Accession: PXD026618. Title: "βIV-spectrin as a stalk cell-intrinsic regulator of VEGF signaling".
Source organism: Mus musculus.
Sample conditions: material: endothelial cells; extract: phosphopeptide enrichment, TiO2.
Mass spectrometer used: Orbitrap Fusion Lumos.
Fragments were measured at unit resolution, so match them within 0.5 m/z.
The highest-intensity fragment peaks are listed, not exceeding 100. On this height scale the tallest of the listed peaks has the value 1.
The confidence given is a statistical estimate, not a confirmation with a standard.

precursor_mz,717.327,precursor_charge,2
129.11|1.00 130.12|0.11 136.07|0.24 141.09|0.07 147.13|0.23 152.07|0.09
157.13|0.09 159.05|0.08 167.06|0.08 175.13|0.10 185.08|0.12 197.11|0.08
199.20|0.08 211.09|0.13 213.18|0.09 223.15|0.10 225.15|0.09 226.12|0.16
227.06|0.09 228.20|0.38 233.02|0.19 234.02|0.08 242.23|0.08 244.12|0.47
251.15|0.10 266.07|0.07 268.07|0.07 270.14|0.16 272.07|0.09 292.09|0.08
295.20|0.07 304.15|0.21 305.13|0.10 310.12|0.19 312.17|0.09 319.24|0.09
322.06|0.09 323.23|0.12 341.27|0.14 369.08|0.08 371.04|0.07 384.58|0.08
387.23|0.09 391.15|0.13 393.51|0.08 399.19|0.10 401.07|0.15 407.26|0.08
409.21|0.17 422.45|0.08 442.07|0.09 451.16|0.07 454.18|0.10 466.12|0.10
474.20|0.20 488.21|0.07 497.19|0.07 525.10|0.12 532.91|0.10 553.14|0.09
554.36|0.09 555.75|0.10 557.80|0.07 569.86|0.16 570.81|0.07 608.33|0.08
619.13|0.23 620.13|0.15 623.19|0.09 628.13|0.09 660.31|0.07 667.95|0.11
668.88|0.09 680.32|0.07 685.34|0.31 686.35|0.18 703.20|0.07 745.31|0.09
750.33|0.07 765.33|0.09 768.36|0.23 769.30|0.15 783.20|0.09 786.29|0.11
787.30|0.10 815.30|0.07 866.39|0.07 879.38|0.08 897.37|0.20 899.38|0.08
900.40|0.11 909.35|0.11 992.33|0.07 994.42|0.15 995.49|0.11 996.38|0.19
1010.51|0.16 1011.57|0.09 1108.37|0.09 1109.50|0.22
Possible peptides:
* VKLET[Phospho]PNT[Phospho]FPK: confident
Modified residues: phosphorylation on T5 and phosphorylation on T8 | Chemical formula: C59H98N14O23P2 | Matched intensity: 27% | Protein: Nucleolar and coiled-body phosphoprotein 1 (Nolc1, E9Q5C9) | Protein positions: 606-616 | Organism: Mus musculus | Order not shown by the fragments: V1-K2, E4-T5, P6-T8
Annotation: 129.11 -> y(1)-H2O, 244.12 -> y(2), 228.20 -> b(2), 685.34 -> y(6)-H3PO4, 147.13 -> y(1), 474.20 -> y(4)-H3PO4, 226.12 -> y(2)-H2O, 341.27 -> b(3), 391.15 -> y(3), 211.09 -> b(2)-NH3, 323.23 -> b(3)-H2O, 783.20 -> y(6), 866.39 -> y(7)-H3PO4